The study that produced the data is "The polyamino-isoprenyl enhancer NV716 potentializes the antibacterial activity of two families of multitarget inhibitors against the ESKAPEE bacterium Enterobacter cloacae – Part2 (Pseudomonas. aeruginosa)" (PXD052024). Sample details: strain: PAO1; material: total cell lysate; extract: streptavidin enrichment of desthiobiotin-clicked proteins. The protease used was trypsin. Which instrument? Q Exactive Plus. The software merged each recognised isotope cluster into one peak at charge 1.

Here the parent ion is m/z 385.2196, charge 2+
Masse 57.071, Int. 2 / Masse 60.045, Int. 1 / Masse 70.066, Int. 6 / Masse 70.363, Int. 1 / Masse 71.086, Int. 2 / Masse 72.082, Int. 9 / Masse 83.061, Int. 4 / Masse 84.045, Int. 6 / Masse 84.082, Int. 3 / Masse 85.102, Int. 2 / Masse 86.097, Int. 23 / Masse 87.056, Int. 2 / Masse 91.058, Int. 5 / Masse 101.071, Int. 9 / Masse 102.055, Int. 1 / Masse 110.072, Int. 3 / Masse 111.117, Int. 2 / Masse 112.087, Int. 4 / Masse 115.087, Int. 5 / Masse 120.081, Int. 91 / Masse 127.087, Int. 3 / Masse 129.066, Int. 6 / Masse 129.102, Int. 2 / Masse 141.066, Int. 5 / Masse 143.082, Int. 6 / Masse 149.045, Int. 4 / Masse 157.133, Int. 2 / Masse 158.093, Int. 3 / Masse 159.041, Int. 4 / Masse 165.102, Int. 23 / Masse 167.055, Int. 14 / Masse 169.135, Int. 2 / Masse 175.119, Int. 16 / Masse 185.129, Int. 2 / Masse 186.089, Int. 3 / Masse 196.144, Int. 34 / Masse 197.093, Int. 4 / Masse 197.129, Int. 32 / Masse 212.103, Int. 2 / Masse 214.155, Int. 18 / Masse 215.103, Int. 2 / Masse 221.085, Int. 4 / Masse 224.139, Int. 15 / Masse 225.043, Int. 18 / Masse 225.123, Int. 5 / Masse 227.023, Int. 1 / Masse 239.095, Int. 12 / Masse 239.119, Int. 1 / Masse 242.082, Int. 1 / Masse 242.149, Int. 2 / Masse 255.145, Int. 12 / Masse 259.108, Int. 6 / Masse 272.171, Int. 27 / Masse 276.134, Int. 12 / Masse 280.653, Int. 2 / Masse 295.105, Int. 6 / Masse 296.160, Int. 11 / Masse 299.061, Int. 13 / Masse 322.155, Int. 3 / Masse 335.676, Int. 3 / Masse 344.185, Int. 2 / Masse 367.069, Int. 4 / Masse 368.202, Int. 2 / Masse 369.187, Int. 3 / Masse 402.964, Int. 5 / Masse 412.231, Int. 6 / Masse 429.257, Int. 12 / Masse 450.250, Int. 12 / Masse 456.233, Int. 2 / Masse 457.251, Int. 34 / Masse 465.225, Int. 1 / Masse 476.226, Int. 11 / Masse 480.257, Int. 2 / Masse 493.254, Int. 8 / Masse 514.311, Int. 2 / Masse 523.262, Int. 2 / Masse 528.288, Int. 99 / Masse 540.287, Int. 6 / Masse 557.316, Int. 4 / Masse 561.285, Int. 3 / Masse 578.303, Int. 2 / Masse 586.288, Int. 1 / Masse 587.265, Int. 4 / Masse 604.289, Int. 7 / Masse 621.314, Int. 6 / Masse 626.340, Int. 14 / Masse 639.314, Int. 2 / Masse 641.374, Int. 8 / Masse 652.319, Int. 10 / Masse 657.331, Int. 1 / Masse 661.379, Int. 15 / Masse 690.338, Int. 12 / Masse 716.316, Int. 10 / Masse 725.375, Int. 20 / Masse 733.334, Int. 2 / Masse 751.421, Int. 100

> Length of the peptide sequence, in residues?
Length: 7 residues.

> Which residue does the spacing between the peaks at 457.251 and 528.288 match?
The match is alanine (A): gap 71.037, residue mass 71.037.

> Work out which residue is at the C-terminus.
Residue: arginine (R).

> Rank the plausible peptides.
1) QLAANPR (prob. 0.98)

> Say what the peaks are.
P immonium	70.07
Q-NH3 immonium	84.05
L/I immonium	86.10
N immonium	87.06
a1	101.07
R-NH3 immonium	112.09
y1-NH3	158.09
y1	175.12
a2	214.16
b2-H2O	224.14
b2-NH3	225.12
b2	242.15
y2-NH3	255.15
y2	272.17
b3-NH3	296.16
y3-H2O	368.20
y3-NH3	369.19
y4	457.25
b5-H2O	480.26
y5	528.29
y6	641.37